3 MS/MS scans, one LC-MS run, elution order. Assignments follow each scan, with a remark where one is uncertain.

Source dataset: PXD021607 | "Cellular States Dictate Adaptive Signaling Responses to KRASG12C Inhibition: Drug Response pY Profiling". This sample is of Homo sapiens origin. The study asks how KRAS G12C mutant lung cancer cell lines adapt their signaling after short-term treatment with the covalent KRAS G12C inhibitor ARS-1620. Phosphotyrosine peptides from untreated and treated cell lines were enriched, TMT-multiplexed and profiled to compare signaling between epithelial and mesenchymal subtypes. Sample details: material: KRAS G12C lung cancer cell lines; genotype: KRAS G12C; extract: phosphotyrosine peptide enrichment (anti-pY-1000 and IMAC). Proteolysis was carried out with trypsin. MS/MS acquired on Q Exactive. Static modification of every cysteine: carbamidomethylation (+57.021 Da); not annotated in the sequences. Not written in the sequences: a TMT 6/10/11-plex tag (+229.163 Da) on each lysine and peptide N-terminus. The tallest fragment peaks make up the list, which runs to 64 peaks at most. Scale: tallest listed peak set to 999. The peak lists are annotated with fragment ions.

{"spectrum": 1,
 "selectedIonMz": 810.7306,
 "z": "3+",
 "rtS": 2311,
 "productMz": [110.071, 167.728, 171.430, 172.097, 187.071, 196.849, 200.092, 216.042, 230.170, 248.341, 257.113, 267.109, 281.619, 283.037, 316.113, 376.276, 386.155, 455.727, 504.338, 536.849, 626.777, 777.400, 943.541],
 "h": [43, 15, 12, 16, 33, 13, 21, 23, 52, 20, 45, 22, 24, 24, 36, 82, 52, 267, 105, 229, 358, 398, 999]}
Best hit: no peptide assigned

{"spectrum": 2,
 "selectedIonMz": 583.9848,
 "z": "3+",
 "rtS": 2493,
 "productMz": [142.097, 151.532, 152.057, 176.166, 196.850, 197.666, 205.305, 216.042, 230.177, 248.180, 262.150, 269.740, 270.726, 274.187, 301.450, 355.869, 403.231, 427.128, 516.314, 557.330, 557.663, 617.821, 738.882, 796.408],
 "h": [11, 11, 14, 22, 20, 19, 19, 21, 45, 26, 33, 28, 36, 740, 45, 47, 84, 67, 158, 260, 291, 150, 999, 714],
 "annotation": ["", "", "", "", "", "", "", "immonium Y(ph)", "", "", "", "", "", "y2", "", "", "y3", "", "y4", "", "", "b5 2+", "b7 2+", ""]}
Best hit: QKY(+79.97)FELEVR
Confidence in the match: very low, 30%

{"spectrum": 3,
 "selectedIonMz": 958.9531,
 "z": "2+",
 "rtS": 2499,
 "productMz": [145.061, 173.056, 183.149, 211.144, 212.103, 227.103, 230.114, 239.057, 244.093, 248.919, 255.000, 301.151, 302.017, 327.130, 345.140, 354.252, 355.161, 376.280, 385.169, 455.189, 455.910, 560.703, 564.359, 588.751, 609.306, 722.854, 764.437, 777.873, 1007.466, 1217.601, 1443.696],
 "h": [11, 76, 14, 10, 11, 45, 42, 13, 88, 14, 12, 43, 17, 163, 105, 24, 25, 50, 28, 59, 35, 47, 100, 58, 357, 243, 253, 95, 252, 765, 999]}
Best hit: unassigned